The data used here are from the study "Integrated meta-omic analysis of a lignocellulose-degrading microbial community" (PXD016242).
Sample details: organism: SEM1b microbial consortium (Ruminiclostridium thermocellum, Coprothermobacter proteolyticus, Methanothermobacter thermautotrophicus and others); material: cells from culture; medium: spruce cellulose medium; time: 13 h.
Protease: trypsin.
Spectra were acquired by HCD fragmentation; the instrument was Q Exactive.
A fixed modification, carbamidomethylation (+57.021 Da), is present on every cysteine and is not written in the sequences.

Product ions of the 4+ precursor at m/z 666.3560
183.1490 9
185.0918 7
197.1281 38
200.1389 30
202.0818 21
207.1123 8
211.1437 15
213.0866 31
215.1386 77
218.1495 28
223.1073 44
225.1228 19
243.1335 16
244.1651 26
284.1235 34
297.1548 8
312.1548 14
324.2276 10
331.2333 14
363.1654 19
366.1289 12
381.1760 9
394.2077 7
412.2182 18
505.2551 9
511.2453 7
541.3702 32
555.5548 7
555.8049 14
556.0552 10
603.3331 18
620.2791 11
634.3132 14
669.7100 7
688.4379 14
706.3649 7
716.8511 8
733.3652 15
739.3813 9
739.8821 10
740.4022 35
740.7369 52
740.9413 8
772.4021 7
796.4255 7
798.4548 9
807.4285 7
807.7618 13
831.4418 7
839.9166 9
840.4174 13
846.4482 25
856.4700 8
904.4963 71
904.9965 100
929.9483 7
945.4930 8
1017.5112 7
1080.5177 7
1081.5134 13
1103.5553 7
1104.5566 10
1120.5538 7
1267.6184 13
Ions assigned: 218.15 = y2, 331.23 = y3, 541.37 = y5, 688.44 = y6, 740.94 = y13 2+, 798.45 = y14 2+, 904.50 = y16 2+, 603.33 = y16 3+, 669.71 = y18 3+, 740.40 = y20 3+, 807.43 = y22 3+, 243.13 = b2, 200.14 = y2-H2O, 225.12 = b2-H2O, 312.15 = b3-H2O, 215.14 = a2, 284.12 = internal PDA, 324.23 = internal PLI, 412.22 = internal LSNP, 740.74 = y20 3+ iso1, 807.76 = y22 3+ iso1, 905.00 = y16 2+ iso1
Call: ELSNPDAKPDDFVRPGHVFPLIAK (0.90)
Chemical formula: C122H188N32O35
Monoisotopic mass: 2661.3915 Da
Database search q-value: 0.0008
Source protein: Riboflavin biosynthesis protein RibBA (ribBA, A3DBL8)
Location: 109-132
Species: Acetivibrio thermocellus